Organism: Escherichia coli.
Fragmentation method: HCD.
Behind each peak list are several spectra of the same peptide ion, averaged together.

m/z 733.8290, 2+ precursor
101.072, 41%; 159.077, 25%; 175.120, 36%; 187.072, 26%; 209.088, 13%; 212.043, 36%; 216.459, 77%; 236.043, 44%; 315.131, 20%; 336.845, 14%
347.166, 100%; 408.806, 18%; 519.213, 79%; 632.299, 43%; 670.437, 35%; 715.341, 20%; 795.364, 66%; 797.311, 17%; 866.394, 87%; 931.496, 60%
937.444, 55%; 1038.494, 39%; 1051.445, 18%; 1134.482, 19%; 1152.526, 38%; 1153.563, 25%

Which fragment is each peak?
y1 +R (175.120); y3 +GD (347.166); y5 +GN[+0.9840] (519.213); y6 +I (632.299); y7 +Y (795.364); y8 +A (866.394); y9 +A (937.444); y10 +T (1038.494); y11 +N (1152.526); b2 +DA (187.072); b3 +Q (315.131); a2 (159.077); Q immonium (101.072)

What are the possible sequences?
* DAQNTAAYIGN[+0.9840]GDR [almost certain]

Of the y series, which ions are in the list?
y1, y3, y5, y6, y7, y8, y9, y10 and y11.

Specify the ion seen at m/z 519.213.
m/z 519.213: y5, the last 5 residues (GNGDR), charge 1+.

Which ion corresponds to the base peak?
That's y3 at m/z 347.166, in other words the last 3 residues (GDR), charge 1+.